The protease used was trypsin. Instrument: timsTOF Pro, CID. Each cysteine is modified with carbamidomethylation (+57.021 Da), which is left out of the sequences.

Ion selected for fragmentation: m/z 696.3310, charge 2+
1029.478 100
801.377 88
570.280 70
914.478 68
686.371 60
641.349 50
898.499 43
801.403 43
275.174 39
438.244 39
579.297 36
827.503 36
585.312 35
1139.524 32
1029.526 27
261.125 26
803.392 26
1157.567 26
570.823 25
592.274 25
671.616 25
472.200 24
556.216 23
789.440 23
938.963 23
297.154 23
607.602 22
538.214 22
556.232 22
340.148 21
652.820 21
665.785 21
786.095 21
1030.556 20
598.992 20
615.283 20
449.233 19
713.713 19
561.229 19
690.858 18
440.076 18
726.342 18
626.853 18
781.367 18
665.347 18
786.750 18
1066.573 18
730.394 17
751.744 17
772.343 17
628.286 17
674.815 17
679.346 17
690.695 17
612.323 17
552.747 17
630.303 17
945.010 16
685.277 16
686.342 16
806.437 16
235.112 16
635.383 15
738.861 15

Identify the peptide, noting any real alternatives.
SFQDLDTFYQK - very high, 99%

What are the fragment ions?
- b_2+, 235.112
- y_2+, 275.174
- y_3+, 438.244
- y_7-NH3++, 449.233
- y_9-H2O++, 570.280
- y_4+, 585.312
- y_10++, 652.820
- y_5+, 686.342
- y_6+, 801.377
- y_7+, 914.478
- y_8+, 1029.478
- y_9-H2O+, 1139.524
- y_9+, 1157.567

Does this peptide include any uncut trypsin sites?
None were missed.

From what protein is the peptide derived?
Cytochrome P450 71B6 (CYP71B6, O65787), residues 246 to 256 (shared; other genes: 4).